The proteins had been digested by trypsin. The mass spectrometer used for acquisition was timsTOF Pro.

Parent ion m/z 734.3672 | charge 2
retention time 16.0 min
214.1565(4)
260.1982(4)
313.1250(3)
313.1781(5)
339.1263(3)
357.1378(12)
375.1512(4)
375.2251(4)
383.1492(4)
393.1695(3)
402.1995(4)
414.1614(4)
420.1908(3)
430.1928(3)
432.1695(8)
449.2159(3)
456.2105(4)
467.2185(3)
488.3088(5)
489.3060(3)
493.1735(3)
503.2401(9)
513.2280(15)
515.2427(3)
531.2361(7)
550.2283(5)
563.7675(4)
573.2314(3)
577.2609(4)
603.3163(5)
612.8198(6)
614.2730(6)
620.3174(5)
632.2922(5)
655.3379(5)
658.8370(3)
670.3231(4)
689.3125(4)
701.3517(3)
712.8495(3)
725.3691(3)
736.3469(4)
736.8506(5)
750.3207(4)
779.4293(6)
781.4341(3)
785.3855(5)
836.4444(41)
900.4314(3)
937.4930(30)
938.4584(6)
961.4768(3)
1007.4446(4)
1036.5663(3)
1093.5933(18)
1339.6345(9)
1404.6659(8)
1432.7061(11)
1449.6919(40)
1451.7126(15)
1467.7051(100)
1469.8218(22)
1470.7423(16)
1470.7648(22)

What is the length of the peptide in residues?
14 amino acid residues.

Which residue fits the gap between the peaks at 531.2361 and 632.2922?
The difference is 101.0561, which corresponds to threonine (T), residue mass 101.0477.

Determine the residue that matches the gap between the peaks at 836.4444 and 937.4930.
Observed difference: 101.0486. Matching residue: threonine (T). Residue mass: 101.0477.

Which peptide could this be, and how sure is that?
GTSEGVTGYQLDLK
Estimated probability: 0.99

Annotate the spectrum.
836.4444 → y(7)
937.4930 → y(8)
1093.5933 → y(10)
513.2280 → b(6)-H2O
357.1378 → b(4)-H2O
432.1695 → b(5)
531.2361 → b(6)
779.4293 → y(6)
614.2730 → b(7)-H2O
655.3379 → y(12)++
603.3163 → y(11)-NH3++
488.3088 → y(4)
632.2922 → b(7)
375.2251 → y(3)
689.3125 → b(8)
375.1512 → b(4)
260.1982 → y(2)
414.1614 → b(5)-H2O
1036.5663 → y(9)
725.3691 → precursor-H2O++